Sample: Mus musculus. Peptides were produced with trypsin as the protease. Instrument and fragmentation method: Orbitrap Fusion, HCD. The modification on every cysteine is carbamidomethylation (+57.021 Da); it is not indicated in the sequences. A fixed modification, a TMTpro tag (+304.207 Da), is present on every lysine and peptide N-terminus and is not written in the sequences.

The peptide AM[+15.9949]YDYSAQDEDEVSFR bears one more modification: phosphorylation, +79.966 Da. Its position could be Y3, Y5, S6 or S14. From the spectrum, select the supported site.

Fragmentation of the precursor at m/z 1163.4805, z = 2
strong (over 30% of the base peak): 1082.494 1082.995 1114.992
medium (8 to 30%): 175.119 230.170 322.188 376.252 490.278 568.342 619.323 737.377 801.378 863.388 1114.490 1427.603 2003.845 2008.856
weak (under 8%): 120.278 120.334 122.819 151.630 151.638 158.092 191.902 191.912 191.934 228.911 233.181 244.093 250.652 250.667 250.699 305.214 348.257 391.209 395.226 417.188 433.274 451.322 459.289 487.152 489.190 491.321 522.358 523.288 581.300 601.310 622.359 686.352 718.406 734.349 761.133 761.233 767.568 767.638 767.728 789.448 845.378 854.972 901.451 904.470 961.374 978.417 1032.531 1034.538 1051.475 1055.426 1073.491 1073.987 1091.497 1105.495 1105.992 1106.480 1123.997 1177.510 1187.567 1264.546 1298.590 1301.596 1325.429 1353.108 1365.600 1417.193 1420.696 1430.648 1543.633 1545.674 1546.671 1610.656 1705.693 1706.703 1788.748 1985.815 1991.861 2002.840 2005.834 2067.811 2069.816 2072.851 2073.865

ion(s): y3+ at 489.190, b6+ at 1051.475 and b9+ at 1365.600 | fits: S14 | does not fit: S6. Localization to S14 is in line with y3+ at 489.190, b6+ at 1051.475 and b9+ at 1365.600; localization to Y5 is not. Looking at y3+ at 489.190, b4+ at 801.378 and b9+ at 1365.600, the match is with S14, not with Y3. Site = S14; peptide = AM[+15.9949]YDYSAQDEDEVS[+79.9663]FR.

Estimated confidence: 99%
Peak identities:
* 1114.992 = p-H3PO4++ 13C
* 619.323 = y5-H3PO4+
* 1114.490 = p-H3PO4++
* 376.252 = b1+
* 863.388 = y7-H3PO4+
* 1427.603 = y12-H3PO4+
* 175.119 = y1+
* 737.377 = b4-CH4SO+
* 322.188 = y2+
* 490.278 = y4-H3PO4+
* 801.378 = b4+
* 1264.546 = y11-H3PO4+
* 1301.596 = b9-CH4SO+
* 348.257 = a1+
* 391.209 = y3-H3PO4+
* 1177.510 = y10-H3PO4+
* 1106.480 = y9-H3PO4+
* 734.349 = y6-H3PO4+
* 305.214 = tag ion
* 459.289 = b2-CH4SO+
* 1706.703 = y14-H3PO4+ 13C
* 1546.671 = b11-CH4SO+ 13C
* 523.288 = b2+
* 978.417 = y8-H3PO4+
* 158.092 = y1-NH3+
* 1365.600 = b9+
* 489.190 = y3+
* 1545.674 = b11-CH4SO+
* 686.352 = b3+
* 1705.693 = y14-H3PO4+
* 1430.648 = b10-CH4SO+
* 1051.475 = b6+
* 961.374 = y7+